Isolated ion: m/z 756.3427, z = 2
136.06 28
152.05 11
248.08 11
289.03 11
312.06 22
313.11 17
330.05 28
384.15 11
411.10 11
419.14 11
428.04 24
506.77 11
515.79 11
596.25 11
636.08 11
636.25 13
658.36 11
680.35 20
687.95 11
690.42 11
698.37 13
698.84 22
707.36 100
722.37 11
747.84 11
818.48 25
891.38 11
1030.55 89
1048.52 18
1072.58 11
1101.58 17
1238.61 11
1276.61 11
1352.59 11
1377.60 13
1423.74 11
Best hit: T[Phospho]GGDAPDQTTTIVR, 90%
Calculated monoisotopic mass: 1510.6665 Da
Error: +2.9 ppm
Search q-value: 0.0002
Protein: Phosphate acetyltransferase (pta, P0A9M8)
Order taken from the database: T1-D4, P6-D7, T9-R14
Peak assignments: 313.11 -> b4-H3PO4, 384.15 -> b5-H3PO4, 411.10 -> b4, 506.77 -> y9-H2O 2+, 515.79 -> y9 2+, 690.42 -> y6, 707.36 -> precursor-H3PO4 2+, 747.84 -> precursor-NH3 2+, 818.48 -> y7, 1030.55 -> y9, 1101.58 -> y10

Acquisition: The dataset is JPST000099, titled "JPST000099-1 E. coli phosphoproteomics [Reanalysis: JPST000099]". The sample is from Escherichia coli. Proteins were digested with trypsin. The instrument was TripleTOF 5600.